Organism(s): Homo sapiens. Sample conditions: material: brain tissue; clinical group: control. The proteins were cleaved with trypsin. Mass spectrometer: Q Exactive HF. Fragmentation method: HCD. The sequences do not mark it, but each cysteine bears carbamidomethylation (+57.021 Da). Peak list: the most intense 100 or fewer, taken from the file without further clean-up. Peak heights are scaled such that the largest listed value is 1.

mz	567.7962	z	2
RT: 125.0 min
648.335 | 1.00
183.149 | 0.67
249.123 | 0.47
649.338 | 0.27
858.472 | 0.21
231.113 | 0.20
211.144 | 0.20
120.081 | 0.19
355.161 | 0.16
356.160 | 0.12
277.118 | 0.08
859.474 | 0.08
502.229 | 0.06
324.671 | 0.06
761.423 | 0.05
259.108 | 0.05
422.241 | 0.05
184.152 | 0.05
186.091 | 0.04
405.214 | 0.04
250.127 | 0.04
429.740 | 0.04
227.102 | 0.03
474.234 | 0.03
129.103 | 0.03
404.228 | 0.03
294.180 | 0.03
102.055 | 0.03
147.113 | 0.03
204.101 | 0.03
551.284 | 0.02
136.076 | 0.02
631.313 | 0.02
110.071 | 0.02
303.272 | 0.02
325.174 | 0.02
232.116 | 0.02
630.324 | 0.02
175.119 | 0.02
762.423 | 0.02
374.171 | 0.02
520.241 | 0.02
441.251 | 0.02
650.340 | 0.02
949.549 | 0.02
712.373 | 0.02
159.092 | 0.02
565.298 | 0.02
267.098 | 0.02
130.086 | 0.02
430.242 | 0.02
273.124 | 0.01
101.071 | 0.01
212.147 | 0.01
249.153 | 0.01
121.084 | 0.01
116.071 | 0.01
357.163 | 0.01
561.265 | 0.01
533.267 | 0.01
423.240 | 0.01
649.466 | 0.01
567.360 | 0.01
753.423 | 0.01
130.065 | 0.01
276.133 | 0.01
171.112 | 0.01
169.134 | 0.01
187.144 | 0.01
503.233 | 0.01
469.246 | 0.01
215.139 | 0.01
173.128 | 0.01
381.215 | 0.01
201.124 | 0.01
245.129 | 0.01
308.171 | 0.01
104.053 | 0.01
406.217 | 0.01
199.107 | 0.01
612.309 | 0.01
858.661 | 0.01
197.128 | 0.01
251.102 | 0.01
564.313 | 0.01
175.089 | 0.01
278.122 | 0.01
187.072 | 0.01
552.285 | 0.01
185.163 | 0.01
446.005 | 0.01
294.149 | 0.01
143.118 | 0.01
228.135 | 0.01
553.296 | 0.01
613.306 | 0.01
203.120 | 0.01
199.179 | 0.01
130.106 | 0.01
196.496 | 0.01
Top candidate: EFPIPEQFK
Probability: 0.99
Monoisotopic mass: 1133.5757 Da
Intensity explained: 82%
Backbone bonds with an ion: 7 of 8
Stretches of unproven order: E1-F2
Matched peaks:
imm. Q 101.07
a_1 102.06
imm. F 120.08
imm. F 13C 121.08
y_1-H2O 129.10
y_1-NH3 130.09
y_1-H2O 13C 130.11
y_1 147.11
PI-CO internal 183.15
PI-CO internal 13C 184.15
PE-CO internal 199.11
PI internal 211.14
PI internal 13C 212.15
PE internal 227.10
FP internal 245.13
a_2 249.12
a_2 13C 250.13
b_2-H2O 259.11
QF internal 276.13
b_2 277.12
b_2 13C 278.12
y_2 294.18
y_5(2+) 324.67
y_5(2+) 13C 325.17
PEQ internal 355.16
b_3 374.17
y_6(2+) 381.22
y_3-H2O 404.23
y_3-NH3 405.21
y_3-NH3 13C 406.22
y_3 422.24
y_7(2+) 429.74
y_7(2+) 13C 430.24
b_4-H2O 469.25
PEQF internal 502.23
PEQF internal 13C 503.23
y_4-H2O 533.27
y_4 551.28
y_4 13C 552.29
PIPEQ internal 565.30
y_5-H2O 630.32
y_5-NH3 631.31
y_5 648.34
y_5 13C 649.34
y_5 13C2 650.34
y_6 761.42
y_6 13C 762.42
y_7 858.47
y_7 13C 859.47